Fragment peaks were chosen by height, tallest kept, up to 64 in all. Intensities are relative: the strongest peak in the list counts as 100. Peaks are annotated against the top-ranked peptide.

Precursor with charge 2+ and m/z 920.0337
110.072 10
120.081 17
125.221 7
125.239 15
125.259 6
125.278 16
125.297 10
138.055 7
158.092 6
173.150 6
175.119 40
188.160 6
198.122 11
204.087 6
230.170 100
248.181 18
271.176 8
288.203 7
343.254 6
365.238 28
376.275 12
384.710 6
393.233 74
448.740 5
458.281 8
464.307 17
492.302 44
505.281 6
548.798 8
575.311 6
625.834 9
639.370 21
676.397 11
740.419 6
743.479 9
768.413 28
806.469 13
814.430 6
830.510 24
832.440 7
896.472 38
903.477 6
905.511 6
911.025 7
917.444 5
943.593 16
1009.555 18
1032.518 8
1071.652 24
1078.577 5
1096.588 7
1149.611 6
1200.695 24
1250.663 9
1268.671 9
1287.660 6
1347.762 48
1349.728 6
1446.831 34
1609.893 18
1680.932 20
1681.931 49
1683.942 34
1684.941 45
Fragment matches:
  175.119 y1 +R
  288.203 y2 +L
  743.479 y7
  830.510 y8 +S
  943.593 y9 +L
  1071.652 y10 +Q
  1200.695 y11 +E
  1347.762 y12 +F
  1446.831 y13 +V
  393.233 b1 +(tmt)-Y
  492.302 b2 +V
  639.370 b3 +F
  768.413 b4 +E
  896.472 b5 +Q
  1009.555 b6 +L
  1096.588 b7 +S
  1268.671 b9 +AT
  158.092 y1-NH3
  271.176 y2-NH3
  1078.577 b7-H2O
  1149.611 b8-H2O
  1250.663 b9-H2O
  1349.728 b10-H2O
  365.238 a1
  464.307 a2
  740.419 a4
  911.025 precursor-H2O++
  120.081 imm(F)
  230.170 whole tag
Sequences that fit:
- (tmt)-YVFEQLSATVLALR	firm
Precursor error: +1.3 ppm; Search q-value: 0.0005; From protein: Alanine--tRNA ligase (AARS, A0A8C4Z8S9); Protein positions: 535-548; Organism: Gadus morhua; Stretches of unproven order: A8-T9, V10-A12

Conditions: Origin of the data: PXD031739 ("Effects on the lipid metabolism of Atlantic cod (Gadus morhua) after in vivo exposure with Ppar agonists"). Derived from Gadus morhua. The sample: material: liver. enzyme=trypsin. These are HCD spectra acquired on Q Exactive.